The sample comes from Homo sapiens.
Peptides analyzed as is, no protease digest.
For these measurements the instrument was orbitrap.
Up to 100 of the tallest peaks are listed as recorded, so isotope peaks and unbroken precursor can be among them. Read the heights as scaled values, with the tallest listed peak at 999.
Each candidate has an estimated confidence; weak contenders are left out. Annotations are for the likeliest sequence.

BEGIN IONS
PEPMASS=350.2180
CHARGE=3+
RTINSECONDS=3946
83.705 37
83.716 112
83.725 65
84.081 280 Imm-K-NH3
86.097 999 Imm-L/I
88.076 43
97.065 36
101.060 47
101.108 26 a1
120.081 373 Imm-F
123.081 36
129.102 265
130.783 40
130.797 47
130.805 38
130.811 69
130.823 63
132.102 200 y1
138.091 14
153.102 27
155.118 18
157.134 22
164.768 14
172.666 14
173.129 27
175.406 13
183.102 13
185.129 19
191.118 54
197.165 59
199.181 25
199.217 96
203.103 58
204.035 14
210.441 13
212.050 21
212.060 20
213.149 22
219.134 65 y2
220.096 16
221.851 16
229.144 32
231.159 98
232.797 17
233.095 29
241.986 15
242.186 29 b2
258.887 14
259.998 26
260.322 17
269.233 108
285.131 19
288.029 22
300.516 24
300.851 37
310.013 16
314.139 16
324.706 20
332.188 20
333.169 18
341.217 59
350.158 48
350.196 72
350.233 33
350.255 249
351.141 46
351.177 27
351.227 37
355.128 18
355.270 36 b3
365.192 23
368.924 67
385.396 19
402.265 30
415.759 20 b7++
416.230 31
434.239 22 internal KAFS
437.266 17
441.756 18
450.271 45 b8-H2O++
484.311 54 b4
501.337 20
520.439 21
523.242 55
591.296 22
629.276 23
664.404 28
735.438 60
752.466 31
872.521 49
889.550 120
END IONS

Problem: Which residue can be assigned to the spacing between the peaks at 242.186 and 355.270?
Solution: The spacing comes out at 113.084. That corresponds to leucine or isoleucine (L/I), residue mass 113.084.

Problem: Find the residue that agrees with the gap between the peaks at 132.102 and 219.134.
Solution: Delta = 87.032; match: serine (S) (residue mass 87.032).

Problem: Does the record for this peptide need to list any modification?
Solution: Negative.

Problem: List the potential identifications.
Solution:
  KLLEKAFSI, fairly high, 95%

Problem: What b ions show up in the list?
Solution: b2, b3, b4 and b7.

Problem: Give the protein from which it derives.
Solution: Cytochrome P450 7B1 (CYP7B1, O75881), residues 117 to 125.

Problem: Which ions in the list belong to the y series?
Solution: y1 and y2.

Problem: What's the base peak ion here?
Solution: The peak at m/z 86.097 belongs to Imm-L/I, i.e. the immonium ion of leucine or isoleucine.